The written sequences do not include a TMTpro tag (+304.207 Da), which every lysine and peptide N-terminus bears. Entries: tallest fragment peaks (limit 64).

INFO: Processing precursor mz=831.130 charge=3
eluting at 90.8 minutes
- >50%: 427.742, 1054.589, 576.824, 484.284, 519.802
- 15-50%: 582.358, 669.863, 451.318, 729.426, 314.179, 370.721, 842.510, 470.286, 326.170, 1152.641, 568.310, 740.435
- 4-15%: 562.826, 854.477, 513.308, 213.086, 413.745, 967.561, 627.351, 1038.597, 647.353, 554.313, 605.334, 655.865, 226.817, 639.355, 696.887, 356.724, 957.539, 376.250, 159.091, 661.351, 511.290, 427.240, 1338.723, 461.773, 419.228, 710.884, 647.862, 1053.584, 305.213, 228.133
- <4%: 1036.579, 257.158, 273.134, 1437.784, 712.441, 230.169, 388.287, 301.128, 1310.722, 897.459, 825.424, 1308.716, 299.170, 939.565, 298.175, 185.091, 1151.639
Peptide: AHNLNLANWVPDLFMK
Conf.: confident
Neutral mass: 2490.368 Da | Residues the ladder does not order: none
Labelled peaks:
- imm. W, 159.09
- int(PD-28), 185.09
- int(PD), 213.09
- int(NL), 228.13
- b2^2+, 257.16
- int(NW-28), 273.13
- int(NLA), 299.17
- int(NW), 301.13
- tag ion, 305.21
- b3^2+, 314.18
- int(PDL), 326.17
- b4^2+, 370.72
- b1, 376.25
- b5-17^2+, 419.23
- b5^2+, 427.74
- y1, 451.32
- b6^2+, 484.28
- b7-17^2+, 511.29
- b2, 513.31
- b7^2+, 519.80
- b8-17^2+, 568.31
- b8^2+, 576.82
- y2, 582.36
- b3, 627.35
- b9-17^2+, 661.35
- b9^2+, 669.86
- b10-17^2+, 710.88
- a4, 712.44
- y3, 729.43
- b4, 740.44
- y4, 842.51
- b5, 854.48
- a6, 939.57
- y5, 957.54
- b6, 967.56
- y6-18, 1036.58
- b7, 1038.60
- y6, 1054.59
- b8, 1152.64
- a9, 1310.72
- b9, 1338.72
- b10, 1437.78

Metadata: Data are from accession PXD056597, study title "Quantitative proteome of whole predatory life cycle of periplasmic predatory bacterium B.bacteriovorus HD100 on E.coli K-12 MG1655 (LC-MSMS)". The specimen is from Bdellovibrio bacteriovorus HD100. The sample: strain: HD100 and K-12 MG1655; material: cell pellet; genotype: wild type; medium: Ca/HEPES buffer. Enzymatic digestion was performed using trypsin. The peptides were measured on Orbitrap Fusion Lumos.